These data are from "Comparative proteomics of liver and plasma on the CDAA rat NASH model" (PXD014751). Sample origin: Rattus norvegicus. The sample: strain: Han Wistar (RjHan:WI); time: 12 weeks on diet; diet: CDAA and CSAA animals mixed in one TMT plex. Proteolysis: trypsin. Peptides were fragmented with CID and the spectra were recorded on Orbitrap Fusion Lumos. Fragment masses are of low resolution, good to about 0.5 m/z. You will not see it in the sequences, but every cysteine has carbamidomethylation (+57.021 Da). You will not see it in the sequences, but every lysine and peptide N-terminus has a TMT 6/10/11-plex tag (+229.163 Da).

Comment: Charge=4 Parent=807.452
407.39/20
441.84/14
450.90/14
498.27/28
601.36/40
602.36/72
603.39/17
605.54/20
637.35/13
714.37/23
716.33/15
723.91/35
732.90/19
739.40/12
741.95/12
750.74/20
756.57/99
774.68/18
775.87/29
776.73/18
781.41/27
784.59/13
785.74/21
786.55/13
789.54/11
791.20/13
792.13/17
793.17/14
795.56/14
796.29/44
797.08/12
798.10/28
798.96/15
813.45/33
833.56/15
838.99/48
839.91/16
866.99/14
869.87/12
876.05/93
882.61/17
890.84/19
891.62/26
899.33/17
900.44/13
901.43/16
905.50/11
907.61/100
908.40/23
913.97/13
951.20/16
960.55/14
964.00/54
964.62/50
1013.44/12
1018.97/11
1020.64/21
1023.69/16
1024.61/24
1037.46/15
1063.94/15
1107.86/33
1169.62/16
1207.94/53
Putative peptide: GTNVIVSLSSILHDDKEFPNPEK
How sure: high
Lower-ranked matches: none in contention
Modified residues: only the fixed ones
Molecular formula: C136[13C]12H239N32[15N]3O44
Theoretical neutral mass: 3225.7854 Da
Intensity explained: 50%
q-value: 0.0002
Organism: Rattus norvegicus
Labelled peaks: {"y5 2+ or b6 2+": 407.39, "b4": 601.36, "y3": 602.36, "y3 isotope": 603.39, "b5": 714.37, "y4": 716.33, "y8 2+": 723.91, "b17 3+": 756.57, "b13 2+": 775.87, "y9 2+": 781.41, "y5 or b6": 813.45, "b14 2+": 833.56, "b20 3+ or y19 3+": 876.05, "y11 2+": 907.61, "y6": 960.55, "y12 2+": 964.00, "y13 2+": 1020.64, "y15 2+": 1107.86, "b10-H2O": 1169.62, "y17 2+ or b18 2+": 1207.94}